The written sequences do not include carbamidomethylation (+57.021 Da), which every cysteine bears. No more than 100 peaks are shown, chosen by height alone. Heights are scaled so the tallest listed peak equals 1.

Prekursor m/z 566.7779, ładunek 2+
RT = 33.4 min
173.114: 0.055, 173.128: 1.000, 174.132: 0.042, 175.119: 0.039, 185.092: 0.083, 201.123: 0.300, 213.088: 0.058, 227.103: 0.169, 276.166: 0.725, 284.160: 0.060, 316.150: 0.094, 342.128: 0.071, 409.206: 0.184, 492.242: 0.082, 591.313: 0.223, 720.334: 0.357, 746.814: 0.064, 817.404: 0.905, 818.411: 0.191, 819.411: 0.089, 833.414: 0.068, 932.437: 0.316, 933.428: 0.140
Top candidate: TVDPEVTDTR (99%)
Modifications: none
Chemical formula: C46H77N13O20
Monoisotopic mass: 1131.5408 Da
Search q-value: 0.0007
Observed mass: 1131.541 Da
Stretches of unproven order: T1-V2, P4-E5, T7-D8
Peak assignments: 173.128 a2, 174.132 a2 13C, 175.119 y1, 185.092 internal DP-28, 201.123 b2, 213.088 internal DP, 227.103 internal PE, 276.166 y2, 316.150 b3, 342.128 internal DPE, 409.206 y7^2, 492.242 y4, 591.313 y5, 817.404 y7, 818.411 y7 13C, 819.411 y7 13C2, 932.437 y8

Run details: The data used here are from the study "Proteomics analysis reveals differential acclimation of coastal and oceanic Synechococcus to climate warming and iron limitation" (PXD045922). Sample details: organism: Synechococcus sp; material: cells; medium: Aquil synthetic seawater. The peptides come from proteins digested with trypsin. Instrument | Q Exactive.